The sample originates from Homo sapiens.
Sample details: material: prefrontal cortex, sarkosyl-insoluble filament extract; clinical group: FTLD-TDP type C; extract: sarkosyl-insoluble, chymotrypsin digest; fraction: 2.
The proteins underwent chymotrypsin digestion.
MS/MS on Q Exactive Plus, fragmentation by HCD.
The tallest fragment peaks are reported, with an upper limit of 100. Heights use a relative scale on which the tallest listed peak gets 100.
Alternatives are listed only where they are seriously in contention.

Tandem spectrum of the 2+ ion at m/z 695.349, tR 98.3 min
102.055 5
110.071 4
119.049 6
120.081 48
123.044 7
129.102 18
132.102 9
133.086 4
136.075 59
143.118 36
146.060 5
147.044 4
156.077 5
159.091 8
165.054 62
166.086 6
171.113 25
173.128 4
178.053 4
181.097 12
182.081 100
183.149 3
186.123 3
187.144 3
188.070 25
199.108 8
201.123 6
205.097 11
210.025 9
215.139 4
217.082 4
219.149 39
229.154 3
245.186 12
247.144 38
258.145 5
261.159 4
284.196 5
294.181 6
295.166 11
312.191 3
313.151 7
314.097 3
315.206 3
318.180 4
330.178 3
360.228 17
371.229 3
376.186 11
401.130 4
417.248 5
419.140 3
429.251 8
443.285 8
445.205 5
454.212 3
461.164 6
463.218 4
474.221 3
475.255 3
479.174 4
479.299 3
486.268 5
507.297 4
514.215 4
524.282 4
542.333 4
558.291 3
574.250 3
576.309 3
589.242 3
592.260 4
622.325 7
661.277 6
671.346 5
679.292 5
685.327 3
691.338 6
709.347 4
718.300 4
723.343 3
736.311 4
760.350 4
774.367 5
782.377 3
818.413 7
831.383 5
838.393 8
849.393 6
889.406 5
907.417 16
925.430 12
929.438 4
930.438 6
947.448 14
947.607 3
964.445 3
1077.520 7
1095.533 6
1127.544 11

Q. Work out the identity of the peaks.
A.
* 102.055 = imm. E
* 120.081 = imm. F
* 136.075 = imm. Y
* 143.118 = internal IG-CO
* 171.113 = internal IG
* 173.128 = internal SI-CO
* 182.081 = y1
* 201.123 = internal SI
* 217.082 = internal SE
* 219.149 = a2
* 247.144 = b2
* 258.145 = internal SIG
* 261.159 = internal LF
* 284.196 = internal IGI
* 295.166 = y2
* 360.228 = b3
* 371.229 = internal SIGI
* 376.186 = internal LFD
* 419.140 = internal DSES
* 463.218 = internal LFDS
* 475.255 = internal VLFD
* 479.174 = internal FDSE
* 479.299 = a4
* 507.297 = b4
* 622.325 = b5
* 691.338 = b6-H2O
* 709.347 = b6
* 838.393 = b7
* 907.417 = b8-H2O
* 925.430 = b8
* 1077.520 = b10-H2O
* 1095.533 = b10

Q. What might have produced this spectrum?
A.
#1 FVLFDSESIGIY - 99%

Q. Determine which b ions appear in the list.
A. b2, b3, b4, b5, b6, b7, b8 and b10.

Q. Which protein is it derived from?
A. Core histone macro-H2A.1 (MACROH2A1, O75367), residues 348 to 359.

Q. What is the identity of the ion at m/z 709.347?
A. Peak m/z 709.347 -> b6: the first 6 residues (FVLFDS), charge 1+.

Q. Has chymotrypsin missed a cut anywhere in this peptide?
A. No cut occurred after F1, L3 and F4, so the count is 3.